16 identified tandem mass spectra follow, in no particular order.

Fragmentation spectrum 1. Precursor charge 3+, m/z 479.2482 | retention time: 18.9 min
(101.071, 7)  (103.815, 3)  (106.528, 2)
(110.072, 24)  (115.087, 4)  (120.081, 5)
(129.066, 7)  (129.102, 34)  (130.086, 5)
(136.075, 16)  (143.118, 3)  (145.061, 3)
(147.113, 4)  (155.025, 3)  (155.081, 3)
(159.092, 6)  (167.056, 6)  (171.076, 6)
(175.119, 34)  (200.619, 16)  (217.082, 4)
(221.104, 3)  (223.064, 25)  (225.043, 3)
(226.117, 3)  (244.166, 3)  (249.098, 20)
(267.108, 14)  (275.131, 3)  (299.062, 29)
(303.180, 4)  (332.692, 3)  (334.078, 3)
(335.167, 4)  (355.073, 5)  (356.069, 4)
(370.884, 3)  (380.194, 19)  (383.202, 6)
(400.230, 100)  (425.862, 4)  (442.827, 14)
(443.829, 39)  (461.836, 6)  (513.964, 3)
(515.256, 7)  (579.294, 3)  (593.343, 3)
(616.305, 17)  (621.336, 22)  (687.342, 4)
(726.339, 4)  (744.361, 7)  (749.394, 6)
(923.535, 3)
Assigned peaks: y1 +R 175.119 | y2 +Q 303.180 | y3 +P 400.230 | y3++ 200.619 | y4 +D 515.256 | y5 +T 616.305 | y6 +A 687.342 | y7 +G 744.361 | b2 +EH 267.108 | b3 +I 380.194 | b6 +LGA 621.336 | b8 +AG 749.394 | y3-NH3 383.202 | y6-H2O++ 335.167 | b2-H2O 249.098 | a6 593.343 | GA internal 129.066 | TD internal 217.082 | PQ internal 226.117 | Imm-Q 101.071 | Imm-H 110.072
Call: EHILGAAGATDPQR (99%)

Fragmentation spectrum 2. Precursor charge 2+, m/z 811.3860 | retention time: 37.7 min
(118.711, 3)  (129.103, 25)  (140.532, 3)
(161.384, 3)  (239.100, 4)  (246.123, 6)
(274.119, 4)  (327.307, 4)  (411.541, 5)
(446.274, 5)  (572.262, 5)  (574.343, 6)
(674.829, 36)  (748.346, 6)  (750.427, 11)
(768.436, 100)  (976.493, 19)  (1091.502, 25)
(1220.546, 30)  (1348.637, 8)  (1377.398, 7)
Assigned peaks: y4 446.274 | y8 976.493 | y9 +D 1091.502 | y10 +E 1220.546 | y11 +K 1348.637 | y11++ 674.829 | b2 +SW 274.119 | a2 246.123
Call: SWKEDSEWQASLR (90%)

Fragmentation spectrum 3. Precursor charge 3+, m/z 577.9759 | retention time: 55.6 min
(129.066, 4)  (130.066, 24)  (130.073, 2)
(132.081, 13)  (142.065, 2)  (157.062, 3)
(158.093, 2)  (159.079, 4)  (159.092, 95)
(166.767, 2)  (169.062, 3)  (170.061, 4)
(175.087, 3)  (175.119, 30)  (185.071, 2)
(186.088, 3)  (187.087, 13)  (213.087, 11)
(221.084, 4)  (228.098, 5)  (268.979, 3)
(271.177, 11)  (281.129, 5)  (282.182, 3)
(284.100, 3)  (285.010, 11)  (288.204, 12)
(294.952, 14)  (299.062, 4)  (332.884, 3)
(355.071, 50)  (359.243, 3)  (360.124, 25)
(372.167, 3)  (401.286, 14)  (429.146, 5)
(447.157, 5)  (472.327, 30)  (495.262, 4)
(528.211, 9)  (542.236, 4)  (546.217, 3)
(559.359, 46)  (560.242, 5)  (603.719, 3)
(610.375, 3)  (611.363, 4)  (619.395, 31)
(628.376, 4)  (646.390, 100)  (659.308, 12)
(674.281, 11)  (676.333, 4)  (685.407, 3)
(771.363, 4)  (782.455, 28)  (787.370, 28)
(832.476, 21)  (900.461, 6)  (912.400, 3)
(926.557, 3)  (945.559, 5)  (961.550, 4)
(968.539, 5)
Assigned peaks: y1 +R 175.119 | y2 +L 288.204 | y3 +L 401.286 | y4 +A 472.327 | y5 +S 559.359 | y6 +S 646.390 | y7 +W 832.476 | y8 +L 945.559 | b5 560.242 | b6 +V 659.308 | b7 +Q 787.370 | b8 +L 900.461 | y1-NH3 158.093 | y2-NH3 271.177 | y6-H2O 628.376 | b5-H2O 542.236 | SA internal 159.079 | PD internal 213.087 | PDM(+15.99) internal 360.124 | PDM(+15.99)S internal 447.157 | PDM(+15.99)SVQ internal 674.281 | Imm-W 159.092
Call: IPDM(+15.99)SVQLWSSALLR (99%)

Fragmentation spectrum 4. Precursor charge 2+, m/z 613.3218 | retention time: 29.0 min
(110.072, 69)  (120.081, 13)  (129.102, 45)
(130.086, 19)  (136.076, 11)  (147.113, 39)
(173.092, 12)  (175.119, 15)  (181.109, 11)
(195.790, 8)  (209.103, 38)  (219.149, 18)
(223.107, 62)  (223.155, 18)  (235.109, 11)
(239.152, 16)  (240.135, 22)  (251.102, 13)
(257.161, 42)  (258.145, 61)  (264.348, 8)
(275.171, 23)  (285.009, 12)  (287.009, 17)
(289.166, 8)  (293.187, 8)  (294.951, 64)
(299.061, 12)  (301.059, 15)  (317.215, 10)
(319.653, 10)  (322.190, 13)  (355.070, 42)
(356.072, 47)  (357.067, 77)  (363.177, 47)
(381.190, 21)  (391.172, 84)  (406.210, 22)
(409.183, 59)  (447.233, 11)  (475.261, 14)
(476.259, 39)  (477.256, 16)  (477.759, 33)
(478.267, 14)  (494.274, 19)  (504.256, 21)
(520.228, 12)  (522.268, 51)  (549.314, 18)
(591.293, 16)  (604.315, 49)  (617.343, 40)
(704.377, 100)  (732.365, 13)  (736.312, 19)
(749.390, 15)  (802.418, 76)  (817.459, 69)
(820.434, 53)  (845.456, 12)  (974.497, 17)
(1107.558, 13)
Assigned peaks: y1 +K 147.113 | y2 +Q 275.171 | y3 +M 406.210 | y5 +NA 591.293 | y6 +I 704.377 | y7 +I 817.459 | y8++ +H 477.759 | b4 409.183 | b5 +I 522.268 | b7 +IN 749.390 | b8 +A 820.434 | y1-H2O 129.102 | y1-NH3 130.086 | y2-H2O 257.161 | y2-NH3 258.145 | b4-H2O 391.172 | b5-H2O 504.256 | b6-H2O 617.343 | b7-NH3 732.365 | b8-H2O 802.418 | a2 173.092 | a4 381.190 | a5 494.274 | parent-H2O++ 604.315 | AH-CO internal 181.109 | AH internal 209.103 | Imm-H 110.072
Call: EAAHIINAMQK (99%)

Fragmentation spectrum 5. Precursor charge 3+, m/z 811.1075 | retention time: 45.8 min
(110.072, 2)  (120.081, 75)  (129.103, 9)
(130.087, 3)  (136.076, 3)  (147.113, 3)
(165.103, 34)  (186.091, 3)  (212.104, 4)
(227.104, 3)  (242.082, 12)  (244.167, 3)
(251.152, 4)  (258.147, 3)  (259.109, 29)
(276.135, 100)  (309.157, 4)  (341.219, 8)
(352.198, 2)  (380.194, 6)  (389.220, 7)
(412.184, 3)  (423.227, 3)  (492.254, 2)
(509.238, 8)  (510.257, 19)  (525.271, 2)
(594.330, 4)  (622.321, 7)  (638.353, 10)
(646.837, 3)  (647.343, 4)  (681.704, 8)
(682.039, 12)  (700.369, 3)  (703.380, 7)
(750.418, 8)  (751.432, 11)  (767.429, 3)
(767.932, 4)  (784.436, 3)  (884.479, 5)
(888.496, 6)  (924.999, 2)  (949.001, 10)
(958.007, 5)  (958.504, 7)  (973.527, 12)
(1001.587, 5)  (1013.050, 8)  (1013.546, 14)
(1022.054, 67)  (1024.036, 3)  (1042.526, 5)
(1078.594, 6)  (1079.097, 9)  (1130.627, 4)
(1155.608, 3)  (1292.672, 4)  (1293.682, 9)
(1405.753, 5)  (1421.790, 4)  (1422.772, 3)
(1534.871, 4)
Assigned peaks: y1 +K 147.113 | y3 +FE 423.227 | y4 +S 510.257 | y5 +K 638.353 | y6 +L 751.432 | y7 +H 888.496 | y8 +L 1001.587 | y9 +E 1130.627 | y10 +Y 1293.682 | y10++ 647.343 | y11 +K 1421.790 | y12 +L 1534.871 | y12++ 767.932 | y15++ +NAE 924.999 | y16++ +P 973.527 | y17++ +P 1022.054 | y17+++ 681.704 | b2 +FQ 276.135 | b3 +I 389.220 | b18++ 1078.594 | y1-H2O 129.103 | y1-NH3 130.087 | y2-H2O 258.147 | y4-H2O 492.254 | y17-H2O++ 1013.050 | y17-NH3++ 1013.546 | b2-NH3 259.109 | PN internal 212.104 | LH internal 251.152 | PPN internal 309.157 | ELH internal 380.194 | PNAE internal 412.184 | PPNAE internal 509.238 | PNAEL internal 525.271 | PPNAEL internal 622.321 | Imm-H 110.072 | Imm-F 120.081 | Imm-Y 136.076 | y17+++ 13C 682.039 | b18++ 13C 1079.097
Call: FQIPPNAELKYELHLKSFEK (99%)

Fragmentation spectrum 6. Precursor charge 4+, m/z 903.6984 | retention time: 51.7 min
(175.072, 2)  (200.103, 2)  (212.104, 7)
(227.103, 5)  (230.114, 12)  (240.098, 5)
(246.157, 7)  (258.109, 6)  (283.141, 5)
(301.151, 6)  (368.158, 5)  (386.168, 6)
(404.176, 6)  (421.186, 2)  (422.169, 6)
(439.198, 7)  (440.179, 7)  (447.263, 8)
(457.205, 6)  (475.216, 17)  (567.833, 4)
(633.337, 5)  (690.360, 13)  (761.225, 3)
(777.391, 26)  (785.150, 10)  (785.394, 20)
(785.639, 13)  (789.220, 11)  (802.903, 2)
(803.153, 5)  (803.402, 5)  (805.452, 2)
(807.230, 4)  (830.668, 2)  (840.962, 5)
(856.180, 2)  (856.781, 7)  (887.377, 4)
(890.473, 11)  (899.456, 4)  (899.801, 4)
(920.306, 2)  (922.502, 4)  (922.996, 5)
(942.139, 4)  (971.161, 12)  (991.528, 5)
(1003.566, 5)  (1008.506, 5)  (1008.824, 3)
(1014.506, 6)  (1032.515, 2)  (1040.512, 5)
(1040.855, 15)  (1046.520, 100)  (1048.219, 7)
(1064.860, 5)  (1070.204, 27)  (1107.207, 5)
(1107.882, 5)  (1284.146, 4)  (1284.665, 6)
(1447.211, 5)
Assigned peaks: y2 +AR 246.157 | y10++ 567.833 | y14++ 805.452 | y15++ +A 840.962 | y16++ +Y 922.502 | y22++ 1284.146 | y23+++ +E 899.456 | y24+++ +Q 942.139 | y25+++ +S 971.161 | y27+++ +PE 1046.520 | y28+++ +A 1070.204 | b2 +SS 175.072 | b4 +TQ 404.176 | b5 +A 475.216 | y25-H2O++ 1447.211 | b3-H2O 258.109 | b4-H2O 386.168 | b5-H2O 457.205 | QA internal 200.103 | TQ-H2O internal 212.104 | PE internal 227.103 | TQ internal 230.114 | TQA-H2O internal 283.141 | TQA internal 301.151 | y16++ 13C 922.996
Call: SSTQAPESQESQEELHYATLNFPGVRPRPEAR (90%)

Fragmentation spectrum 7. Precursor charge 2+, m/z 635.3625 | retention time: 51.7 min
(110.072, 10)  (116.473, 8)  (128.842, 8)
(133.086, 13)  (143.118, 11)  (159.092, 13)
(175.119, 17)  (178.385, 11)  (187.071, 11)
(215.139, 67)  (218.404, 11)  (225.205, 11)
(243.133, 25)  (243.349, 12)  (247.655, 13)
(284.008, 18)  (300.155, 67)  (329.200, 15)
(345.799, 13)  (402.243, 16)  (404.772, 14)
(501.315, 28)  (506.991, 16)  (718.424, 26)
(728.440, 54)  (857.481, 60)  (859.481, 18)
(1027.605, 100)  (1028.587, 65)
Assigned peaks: y1 +R 175.119 | y3 +NL 402.243 | y4 +V 501.315 | y6 +NL 728.440 | y7 +Q(+0.98) 857.481 | y9 +GL 1027.605 | b2 +IE 243.133 | b3 +G 300.155 | a2 215.139 | EG internal 187.071
Call: IEGLQ(+0.98)NLVNLR (98%)

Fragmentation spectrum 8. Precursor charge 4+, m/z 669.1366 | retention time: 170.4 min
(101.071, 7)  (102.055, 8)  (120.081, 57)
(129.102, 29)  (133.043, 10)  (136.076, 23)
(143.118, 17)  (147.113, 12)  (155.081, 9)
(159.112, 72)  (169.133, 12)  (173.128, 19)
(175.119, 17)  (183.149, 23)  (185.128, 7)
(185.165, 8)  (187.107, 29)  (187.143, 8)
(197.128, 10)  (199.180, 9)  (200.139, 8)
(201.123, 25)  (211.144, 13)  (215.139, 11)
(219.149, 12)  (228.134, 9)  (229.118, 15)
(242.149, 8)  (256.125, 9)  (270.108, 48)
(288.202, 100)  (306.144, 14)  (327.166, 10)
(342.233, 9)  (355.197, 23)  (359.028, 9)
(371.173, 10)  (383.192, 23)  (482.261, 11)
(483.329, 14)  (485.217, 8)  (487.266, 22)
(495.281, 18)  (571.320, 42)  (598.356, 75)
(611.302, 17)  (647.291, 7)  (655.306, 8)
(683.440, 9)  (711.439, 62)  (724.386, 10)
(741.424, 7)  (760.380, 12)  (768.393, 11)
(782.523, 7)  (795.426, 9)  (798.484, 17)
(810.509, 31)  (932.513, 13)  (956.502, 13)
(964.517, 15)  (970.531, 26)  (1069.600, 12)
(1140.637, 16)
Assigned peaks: y1 +R 175.119 | y2 +I 288.202 | y5 +PAD 571.320 | y7 +KV 798.484 | y9 +GD 970.531 | y10 +V 1069.600 | y11 +A 1140.637 | y14++ +VEI 741.424 | y18++ 932.513 | b4 483.329 | b5 +D 598.356 | b6 +I 711.439 | b7 +V 810.509 | a6 683.440 | AVG internal 228.134 | PGD internal 270.108 | PGDI internal 383.192 | PGDIV internal 482.261 | PGDIVE internal 611.302 | Imm-E 102.055
Call: (+42.01)-IKAKDIVPGDIVEIAVGDKVPADIR (99%)

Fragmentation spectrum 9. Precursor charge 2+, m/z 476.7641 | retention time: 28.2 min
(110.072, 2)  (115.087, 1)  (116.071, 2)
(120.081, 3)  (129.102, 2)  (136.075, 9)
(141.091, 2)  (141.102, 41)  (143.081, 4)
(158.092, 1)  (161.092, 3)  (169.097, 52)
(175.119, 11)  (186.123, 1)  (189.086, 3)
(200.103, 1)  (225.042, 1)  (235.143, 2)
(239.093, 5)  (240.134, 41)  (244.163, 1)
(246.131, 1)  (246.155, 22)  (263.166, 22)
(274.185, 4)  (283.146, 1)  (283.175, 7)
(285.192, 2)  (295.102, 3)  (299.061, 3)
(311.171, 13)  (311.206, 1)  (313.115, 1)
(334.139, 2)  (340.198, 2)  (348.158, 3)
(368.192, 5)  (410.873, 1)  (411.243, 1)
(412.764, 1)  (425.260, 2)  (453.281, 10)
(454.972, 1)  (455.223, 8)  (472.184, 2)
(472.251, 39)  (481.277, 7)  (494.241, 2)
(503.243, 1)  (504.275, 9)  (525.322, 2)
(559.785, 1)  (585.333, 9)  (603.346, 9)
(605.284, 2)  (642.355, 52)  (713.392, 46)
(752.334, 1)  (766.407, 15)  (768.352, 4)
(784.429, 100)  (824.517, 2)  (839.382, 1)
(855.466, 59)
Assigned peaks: y1 +R 175.119 | y2 +A 246.155 | y4 +PE 472.251 | y5 +L 585.333 | y6 +G 642.355 | y7 +A 713.392 | y8 +A 784.429 | y9 +A 855.466 | b2 +PA 169.097 | b3 +A 240.134 | b4 +A 311.171 | b5 +G 368.192 | b6 +L 481.277 | y1-NH3 158.092 | y4-NH3 455.223 | a2 141.102 | a4 283.175 | a5 340.198 | a6 453.281 | AA-CO internal 115.087 | AA internal 143.081 | AAG internal 200.103
Call: PAAAGLPEAR (99%)

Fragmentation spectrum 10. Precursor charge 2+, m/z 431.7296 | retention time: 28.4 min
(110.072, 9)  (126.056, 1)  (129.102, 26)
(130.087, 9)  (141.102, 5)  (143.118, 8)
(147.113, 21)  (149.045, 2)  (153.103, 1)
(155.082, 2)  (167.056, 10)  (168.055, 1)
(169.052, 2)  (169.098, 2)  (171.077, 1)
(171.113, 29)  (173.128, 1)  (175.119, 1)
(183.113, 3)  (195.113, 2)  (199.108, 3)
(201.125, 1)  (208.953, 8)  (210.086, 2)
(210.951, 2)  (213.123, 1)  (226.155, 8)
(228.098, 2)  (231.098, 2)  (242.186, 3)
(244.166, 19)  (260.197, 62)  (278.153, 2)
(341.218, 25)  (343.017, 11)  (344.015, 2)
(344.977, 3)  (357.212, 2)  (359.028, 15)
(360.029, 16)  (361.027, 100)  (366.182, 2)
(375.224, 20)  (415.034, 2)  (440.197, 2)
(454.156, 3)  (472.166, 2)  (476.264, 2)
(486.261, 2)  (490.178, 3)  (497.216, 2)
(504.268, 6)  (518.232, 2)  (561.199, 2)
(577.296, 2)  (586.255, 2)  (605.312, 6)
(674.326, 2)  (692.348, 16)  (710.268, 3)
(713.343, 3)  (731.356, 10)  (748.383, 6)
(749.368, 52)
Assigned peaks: y1 +K 147.113 | y2 +L 260.197 | y3 +N(+0.98) 375.224 | y4 +E 504.268 | y5 +T 605.312 | y6 +S 692.348 | y7 +G 749.368 | b2 +IG 171.113 | y1-H2O 129.102 | y1-NH3 130.087 | y2-H2O 242.186 | y3-H2O 357.212 | y4-H2O 486.261 | y7-H2O 731.356 | y7-H2O++ 366.182 | b2-H2O 153.103 | a2 143.118 | TE internal 231.098
Call: IGSTEN(+0.98)LK (99%)

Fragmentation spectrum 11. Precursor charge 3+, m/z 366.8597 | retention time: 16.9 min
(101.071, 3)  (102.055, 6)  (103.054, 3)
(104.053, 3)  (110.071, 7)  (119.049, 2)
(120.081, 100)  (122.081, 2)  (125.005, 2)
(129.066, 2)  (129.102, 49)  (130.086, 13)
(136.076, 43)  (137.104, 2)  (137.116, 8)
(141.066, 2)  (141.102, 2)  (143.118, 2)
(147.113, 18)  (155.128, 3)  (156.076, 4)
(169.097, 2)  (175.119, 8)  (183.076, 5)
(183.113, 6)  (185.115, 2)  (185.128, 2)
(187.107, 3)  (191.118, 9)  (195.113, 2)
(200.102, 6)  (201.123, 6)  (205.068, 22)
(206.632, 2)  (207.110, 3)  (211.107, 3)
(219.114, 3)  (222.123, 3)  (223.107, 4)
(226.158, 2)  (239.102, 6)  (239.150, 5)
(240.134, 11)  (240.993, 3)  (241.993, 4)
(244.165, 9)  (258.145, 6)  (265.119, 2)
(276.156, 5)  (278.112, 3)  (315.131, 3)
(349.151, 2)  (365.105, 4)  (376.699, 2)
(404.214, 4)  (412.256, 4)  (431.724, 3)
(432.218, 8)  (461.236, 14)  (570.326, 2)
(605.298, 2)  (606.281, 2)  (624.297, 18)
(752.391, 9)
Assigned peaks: y1 +K 147.113 | y2 +E 276.156 | y4 +GA 404.214 | y5 +G 461.236 | y6 +Y 624.297 | y7 +K 752.391 | y7++ 376.699 | b2 +FA 219.114 | y1-H2O 129.102 | y1-NH3 130.086 | y2-H2O 258.145 | y6-H2O 606.281 | y8-H2O++ 431.724 | y8-NH3++ 432.218 | a2 191.118 | GA internal 129.066 | AQ internal 200.102 | YGG internal 278.112 | GGAE internal 315.131 | YGGA internal 349.151 | Imm-Q 101.071 | Imm-E 102.055 | Imm-F 120.081 | Imm-Y 136.076
Call: FAQKYGGAEK (99%)

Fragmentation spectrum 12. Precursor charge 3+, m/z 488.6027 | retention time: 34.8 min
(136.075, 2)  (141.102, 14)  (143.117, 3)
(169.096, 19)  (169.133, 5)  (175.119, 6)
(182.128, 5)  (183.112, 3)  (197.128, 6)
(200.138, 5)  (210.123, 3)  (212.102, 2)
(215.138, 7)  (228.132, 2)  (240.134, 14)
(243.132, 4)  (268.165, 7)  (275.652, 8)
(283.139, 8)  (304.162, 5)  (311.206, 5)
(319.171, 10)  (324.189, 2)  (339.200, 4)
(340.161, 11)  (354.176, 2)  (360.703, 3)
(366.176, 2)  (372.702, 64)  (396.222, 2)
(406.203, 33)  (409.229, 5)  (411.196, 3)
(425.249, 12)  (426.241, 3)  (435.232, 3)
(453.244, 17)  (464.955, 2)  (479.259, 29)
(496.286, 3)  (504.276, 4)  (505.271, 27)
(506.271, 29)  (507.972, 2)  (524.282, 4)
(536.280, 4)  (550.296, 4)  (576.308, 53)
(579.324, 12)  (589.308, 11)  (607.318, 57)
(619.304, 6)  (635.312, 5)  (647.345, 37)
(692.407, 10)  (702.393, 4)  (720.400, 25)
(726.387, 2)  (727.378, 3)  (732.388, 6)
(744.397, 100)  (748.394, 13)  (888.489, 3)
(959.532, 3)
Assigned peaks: y1 +R 175.119 | y3 +GS 319.171 | y4 +S 406.203 | y5 +V 505.271 | y6 +A 576.308 | y7 +A 647.345 | y8 +P 744.397 | y8++ 372.702 | b2 +PV 197.128 | b3 +A 268.165 | b6 +PGG 479.259 | b7 +A 550.296 | b8 +G 607.318 | b9 +L 720.400 | b11 +PA 888.489 | b12 +A 959.532 | y8-H2O 726.387 | y8-NH3 727.378 | b8-H2O 589.308 | b9-H2O 702.393 | a2 169.133 | a8 579.324 | a9 692.407 | AP-CO internal 141.102 | AP internal 169.096 | PGG internal 212.102 | PAA internal 240.134 | APGG internal 283.139 | AGLP internal 339.200 | PGGAG internal 340.161 | PGGAGL internal 453.244
Call: PVAPGGAGLPAAVSGSR (99%)

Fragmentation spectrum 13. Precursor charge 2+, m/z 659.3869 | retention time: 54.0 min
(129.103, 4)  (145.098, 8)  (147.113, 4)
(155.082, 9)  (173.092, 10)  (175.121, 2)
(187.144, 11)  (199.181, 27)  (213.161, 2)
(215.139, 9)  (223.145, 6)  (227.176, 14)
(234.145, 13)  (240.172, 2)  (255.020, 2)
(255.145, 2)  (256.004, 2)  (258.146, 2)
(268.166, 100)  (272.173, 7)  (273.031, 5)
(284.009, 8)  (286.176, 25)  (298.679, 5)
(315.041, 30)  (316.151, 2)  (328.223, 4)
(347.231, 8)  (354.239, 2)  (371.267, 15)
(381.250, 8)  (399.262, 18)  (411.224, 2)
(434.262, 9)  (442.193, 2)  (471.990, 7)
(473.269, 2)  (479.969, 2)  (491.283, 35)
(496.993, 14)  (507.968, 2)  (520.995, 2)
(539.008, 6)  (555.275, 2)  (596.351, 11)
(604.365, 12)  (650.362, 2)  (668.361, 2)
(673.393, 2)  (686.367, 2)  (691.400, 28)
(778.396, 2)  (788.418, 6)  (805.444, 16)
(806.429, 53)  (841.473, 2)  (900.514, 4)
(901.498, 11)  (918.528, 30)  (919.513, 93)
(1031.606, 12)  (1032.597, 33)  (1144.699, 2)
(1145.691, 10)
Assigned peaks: y1 +K 147.113 | y2 +S 234.145 | y3 +L 347.231 | y4 +S 434.262 | y5 +G 491.283 | y6 +I 604.365 | y7 +S 691.400 | y8 +N(+0.98) 806.429 | y9 +L 919.513 | y10 +I 1032.597 | y11 +L 1145.691 | b2 +AT 173.092 | b3 +L 286.176 | b4 +I 399.262 | y1-H2O 129.103 | y5-H2O 473.269 | y7-H2O 673.393 | y8-H2O 788.418 | y9-H2O 901.498 | b2-H2O 155.082 | b3-H2O 268.166 | b4-H2O 381.250 | a2 145.098 | a4 371.267 | TL-CO internal 187.144 | LI-CO internal 199.181 | TL internal 215.139 | LI internal 227.176 | SIG internal 258.146 | LN(+0.98)S internal 316.151 | TLI internal 328.223
Call: ATLILN(+0.98)SIGSLSK (99%)

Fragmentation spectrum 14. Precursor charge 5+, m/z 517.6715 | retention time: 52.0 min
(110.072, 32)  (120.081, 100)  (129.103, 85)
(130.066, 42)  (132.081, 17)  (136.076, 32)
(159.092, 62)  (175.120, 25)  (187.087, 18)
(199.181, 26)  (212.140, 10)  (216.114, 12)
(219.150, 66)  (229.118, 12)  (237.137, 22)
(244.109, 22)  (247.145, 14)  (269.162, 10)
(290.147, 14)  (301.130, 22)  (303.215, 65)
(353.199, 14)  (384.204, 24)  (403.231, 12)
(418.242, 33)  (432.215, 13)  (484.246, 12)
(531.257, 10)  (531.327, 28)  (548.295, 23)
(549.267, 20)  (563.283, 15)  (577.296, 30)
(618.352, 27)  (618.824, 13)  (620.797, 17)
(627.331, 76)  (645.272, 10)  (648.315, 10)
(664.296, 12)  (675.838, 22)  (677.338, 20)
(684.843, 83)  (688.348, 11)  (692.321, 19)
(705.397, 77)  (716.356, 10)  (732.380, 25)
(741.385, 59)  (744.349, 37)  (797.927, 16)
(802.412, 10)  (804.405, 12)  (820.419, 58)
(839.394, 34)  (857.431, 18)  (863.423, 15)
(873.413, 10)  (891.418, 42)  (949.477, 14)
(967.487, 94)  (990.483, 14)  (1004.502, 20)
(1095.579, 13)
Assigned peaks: y2 +RK 303.215 | y3 +D 418.242 | y4 +L 531.327 | y6 +SS 705.397 | y6++ 353.199 | y7 +D 820.419 | y8 +F 967.487 | y8++ 484.246 | y9 +K 1095.579 | y9++ 548.295 | y11++ +GT 627.331 | y12++ +D 684.843 | y13++ +L 741.385 | y14++ +L 797.927 | b2 +VF 247.145 | b7 804.405 | b8 +W 990.483 | y1-H2O 129.103 | y7-H2O 802.412 | y8-H2O 949.477 | y12-H2O++ 675.838 | y13-H2O++ 732.380 | a2 219.150 | GW-CO internal 216.114 | LD internal 229.118 | VH internal 237.137 | GW internal 244.109 | HY internal 301.130 | FVH internal 384.204 | Imm-H 110.072 | Imm-F 120.081 | Imm-Y 136.076 | Imm-W 159.092
Call: VFVHYTGWLLDGTKFDSSLDRK (99%)

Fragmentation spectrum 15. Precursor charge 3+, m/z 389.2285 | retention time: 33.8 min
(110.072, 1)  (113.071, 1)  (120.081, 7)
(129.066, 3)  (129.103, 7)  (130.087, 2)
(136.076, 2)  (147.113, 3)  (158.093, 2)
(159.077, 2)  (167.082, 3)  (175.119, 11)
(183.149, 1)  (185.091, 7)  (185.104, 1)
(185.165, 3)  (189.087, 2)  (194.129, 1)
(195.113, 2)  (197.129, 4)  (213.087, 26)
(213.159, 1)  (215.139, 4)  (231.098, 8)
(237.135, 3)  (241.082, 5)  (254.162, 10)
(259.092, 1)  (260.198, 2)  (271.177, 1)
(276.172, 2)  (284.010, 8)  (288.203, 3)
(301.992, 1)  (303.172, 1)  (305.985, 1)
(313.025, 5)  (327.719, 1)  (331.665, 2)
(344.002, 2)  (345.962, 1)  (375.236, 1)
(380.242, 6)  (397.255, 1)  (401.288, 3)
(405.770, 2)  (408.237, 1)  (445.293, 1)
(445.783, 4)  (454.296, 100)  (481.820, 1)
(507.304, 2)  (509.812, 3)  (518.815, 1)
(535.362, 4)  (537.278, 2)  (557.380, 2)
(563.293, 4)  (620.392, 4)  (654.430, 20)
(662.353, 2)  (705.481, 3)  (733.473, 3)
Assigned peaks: y1 +R 175.119 | y2 +L 288.203 | y3 +L 401.288 | y5 +GV 557.380 | y6 +P 654.430 | y6++ 327.719 | y7++ +R 405.770 | y8++ +P 454.296 | y9++ +E 518.815 | b2 +(+42.01)-SE 259.092 | y1-NH3 158.093 | y2-NH3 271.177 | y7-NH3++ 397.255 | y8-NH3++ 445.783 | y9-H2O++ 509.812 | b2-H2O 241.082 | a2 231.098 | VL-CO internal 185.165 | VL internal 213.159 | PR internal 254.162 | PRPG internal 408.237 | PRPGV internal 507.304 | PRPGVL internal 620.392
Call: (+42.01)-SEPRPGVLLR (99%)

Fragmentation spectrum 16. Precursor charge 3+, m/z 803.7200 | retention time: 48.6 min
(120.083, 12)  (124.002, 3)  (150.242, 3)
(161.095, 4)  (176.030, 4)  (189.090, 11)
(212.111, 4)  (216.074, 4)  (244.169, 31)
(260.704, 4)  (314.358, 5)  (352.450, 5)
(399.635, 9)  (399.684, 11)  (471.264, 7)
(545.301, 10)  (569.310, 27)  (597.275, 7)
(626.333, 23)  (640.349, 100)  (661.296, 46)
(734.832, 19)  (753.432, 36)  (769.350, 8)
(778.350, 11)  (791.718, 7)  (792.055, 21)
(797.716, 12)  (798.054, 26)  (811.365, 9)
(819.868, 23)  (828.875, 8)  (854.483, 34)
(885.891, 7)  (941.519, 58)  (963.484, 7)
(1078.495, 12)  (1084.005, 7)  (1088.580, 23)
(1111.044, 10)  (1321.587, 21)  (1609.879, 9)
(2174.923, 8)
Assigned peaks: y2 +PK 244.169 | y5 +TSH 569.310 | y6 +A 640.349 | y7 +I 753.432 | y8 +T 854.483 | y9 +S 941.519 | y9++ 471.264 | y10 +F 1088.580 | y19++ 1111.044 | b2 +TS 189.090 | b9 1078.495 | b11 +NE 1321.587 | b11++ 661.296 | b12++ +F 734.832 | b13++ +S 778.350 | b14++ +T 828.875 | b13-H2O++ 769.350 | b14-H2O++ 819.868 | a2 161.095 | parent-H2O+++ 797.716 | parent-NH3+++ 798.054 | Imm-F 120.083
Call: TSFGRPMWDNEFSTIATSHPK (90%)

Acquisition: The sample was prepared from Homo sapiens. enzyme=trypsin. Frag. method: HCD.